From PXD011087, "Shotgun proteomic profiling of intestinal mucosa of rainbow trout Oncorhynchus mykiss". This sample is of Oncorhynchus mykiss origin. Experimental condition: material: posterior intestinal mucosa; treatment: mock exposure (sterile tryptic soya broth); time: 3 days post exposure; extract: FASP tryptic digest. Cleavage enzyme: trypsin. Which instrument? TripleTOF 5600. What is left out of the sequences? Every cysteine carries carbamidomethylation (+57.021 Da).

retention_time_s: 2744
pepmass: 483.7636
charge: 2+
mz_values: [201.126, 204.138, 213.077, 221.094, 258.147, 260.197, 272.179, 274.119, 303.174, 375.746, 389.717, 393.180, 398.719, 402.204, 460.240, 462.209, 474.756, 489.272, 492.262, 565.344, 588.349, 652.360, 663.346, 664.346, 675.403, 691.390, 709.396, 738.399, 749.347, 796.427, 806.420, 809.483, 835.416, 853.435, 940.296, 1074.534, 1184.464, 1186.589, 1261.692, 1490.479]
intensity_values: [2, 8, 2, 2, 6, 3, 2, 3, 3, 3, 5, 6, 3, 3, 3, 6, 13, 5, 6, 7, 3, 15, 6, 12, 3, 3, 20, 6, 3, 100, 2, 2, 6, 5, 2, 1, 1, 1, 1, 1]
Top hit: GLSGSFTIGK
Certainty: 99%
Modified residues: none
Molecular formula: C43H71N11O14
Monoisotopic mass: 965.5182 Da
Share of listed intensity explained: 67%
Cleavages seen: 5 of 9
Order not shown by the fragments: G1-L2, F6-I8, G9-K10
Annotated peaks:
m/z 796.427: y8
m/z 709.396: y7
m/z 652.360: y6
m/z 474.756: precursor-H2O++
m/z 204.138: y2
m/z 565.344: y5
m/z 258.147: b3
m/z 393.180: int GSFT
m/z 389.717: y8-H2O++
m/z 402.204: b5
m/z 691.390: y7-H2O
m/z 398.719: y8++
m/z 201.126: int LS